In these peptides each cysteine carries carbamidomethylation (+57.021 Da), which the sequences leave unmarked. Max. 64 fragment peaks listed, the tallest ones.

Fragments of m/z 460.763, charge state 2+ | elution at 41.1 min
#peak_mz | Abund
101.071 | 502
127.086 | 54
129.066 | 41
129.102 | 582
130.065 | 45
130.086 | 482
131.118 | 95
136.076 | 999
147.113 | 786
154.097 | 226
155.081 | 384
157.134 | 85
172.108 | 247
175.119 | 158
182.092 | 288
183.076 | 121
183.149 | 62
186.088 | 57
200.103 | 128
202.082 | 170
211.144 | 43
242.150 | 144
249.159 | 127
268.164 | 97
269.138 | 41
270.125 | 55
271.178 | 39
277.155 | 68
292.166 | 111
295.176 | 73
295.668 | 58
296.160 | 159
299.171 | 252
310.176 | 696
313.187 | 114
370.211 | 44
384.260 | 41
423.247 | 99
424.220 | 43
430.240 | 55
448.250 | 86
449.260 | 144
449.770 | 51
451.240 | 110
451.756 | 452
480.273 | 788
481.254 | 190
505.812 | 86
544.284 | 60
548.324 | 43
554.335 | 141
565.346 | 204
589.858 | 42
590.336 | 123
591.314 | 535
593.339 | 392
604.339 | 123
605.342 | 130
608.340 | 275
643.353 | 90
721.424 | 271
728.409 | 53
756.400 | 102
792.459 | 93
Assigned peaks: 101.07 [a1] | 129.10 [y1-18] | 130.09 [y1-17] | 136.08 [immonium Y] | 147.11 [y1] | 172.11 [a2] | 182.09 [b2-18] | 183.08 [b2-17] | 186.09 [int QG] | 200.10 [b2] | 242.15 [int LQ] | 249.16 [int LY-28] | 277.16 [int LY] | 292.17 [y2-18] | 295.18 [b3-18] | 296.16 [b3-17] | 299.17 [int LQG] | 310.18 [y2] | 313.19 [b3] | 370.21 [int ALQG] | 424.22 [b4-17] | 451.76 [prec-18^2] | 591.31 [y5-17] | 593.34 [b6-18] | 608.34 [y5] | 721.42 [y6] | 756.40 [b7-18] | 792.46 [y7]
Putative IDs:
1. QALQGLYK (0.99)
Modifications: none
Matched intensity: 65%
Bonds covered: 5 of 7
Taxon: Cupriavidus metallidurans
Observed mass: 919.511 Da

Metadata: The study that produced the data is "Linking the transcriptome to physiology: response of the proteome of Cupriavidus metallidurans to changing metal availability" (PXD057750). organism=Cupriavidus metallidurans CH34. Sample details: medium: Tris-buffered mineral salt medium with sodium gluconate. The protein sample was treated with trypsin for digestion. Instrument: Orbitrap Exploris 480; fragmentation: HCD.